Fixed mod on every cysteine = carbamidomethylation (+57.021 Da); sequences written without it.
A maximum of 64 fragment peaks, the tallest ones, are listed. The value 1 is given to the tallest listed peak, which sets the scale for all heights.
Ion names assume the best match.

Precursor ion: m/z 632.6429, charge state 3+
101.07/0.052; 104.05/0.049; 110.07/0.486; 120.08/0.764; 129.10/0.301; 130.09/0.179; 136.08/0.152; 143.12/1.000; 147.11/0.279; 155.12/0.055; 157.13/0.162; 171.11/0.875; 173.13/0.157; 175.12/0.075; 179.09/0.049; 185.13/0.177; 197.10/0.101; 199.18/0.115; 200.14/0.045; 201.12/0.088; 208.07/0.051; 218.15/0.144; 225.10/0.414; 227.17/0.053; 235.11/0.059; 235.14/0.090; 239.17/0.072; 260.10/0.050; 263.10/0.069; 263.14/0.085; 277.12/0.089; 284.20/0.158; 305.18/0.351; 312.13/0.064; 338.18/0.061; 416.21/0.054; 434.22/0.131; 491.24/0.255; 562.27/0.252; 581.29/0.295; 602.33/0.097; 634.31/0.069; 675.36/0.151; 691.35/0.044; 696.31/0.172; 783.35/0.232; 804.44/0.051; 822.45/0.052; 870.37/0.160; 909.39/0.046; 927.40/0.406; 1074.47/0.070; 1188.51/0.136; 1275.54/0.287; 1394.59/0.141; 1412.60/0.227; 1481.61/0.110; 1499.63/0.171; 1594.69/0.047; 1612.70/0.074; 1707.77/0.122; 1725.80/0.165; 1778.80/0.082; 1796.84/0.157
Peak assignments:
147.11 y1 +K
218.15 y2 +A
305.18 y3 +S
434.22 y4 +E
581.29 y5 +F
696.31 y6 +D
783.35 y7 +S
870.37 y8 +S
927.40 y9 +G
1074.47 y10 +F
1188.51 y11 +N
1275.54 y12 +S
1412.60 y13 +H
1499.63 y14 +S
1612.70 y15 +L
1725.80 y16 +L
1796.84 y17 +A
171.11 b2 +VA
284.20 b3 +L
822.45 b8
129.10 y1-H2O
130.09 y1-NH3
200.14 y2-H2O
201.12 y2-NH3
416.21 y4-H2O
909.39 y9-H2O
1394.59 y13-H2O
1481.61 y14-H2O
1594.69 y15-H2O
1707.77 y16-H2O
1778.80 y17-H2O
804.44 b8-H2O
143.12 a2
157.13 int. AL-CO
185.13 int. AL
197.10 int. SH-CO
199.18 int. LL-CO
225.10 int. SH
227.17 int. LL
235.11 int. DF-CO
263.10 int. DF
277.12 int. FE
312.13 int. SHS
338.18 int. LSH
110.07 immonium H
120.08 immonium F
Sequence: VALLSHSNFGSSDFESAK, probability 99%
Modified residues: none | Elemental formula: C83H126N22O29 | Calculated monoisotopic mass: 1894.9061 Da | Share of listed intensity explained: 84% | Bond coverage: 17 of 17 | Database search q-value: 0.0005 | Neutral mass: 1894.907 Da

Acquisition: Cleaved with trypsin. These spectra were measured on Q Exactive. Fragment m/z values are singly charged equivalents where a charge could be assigned, and as recorded otherwise.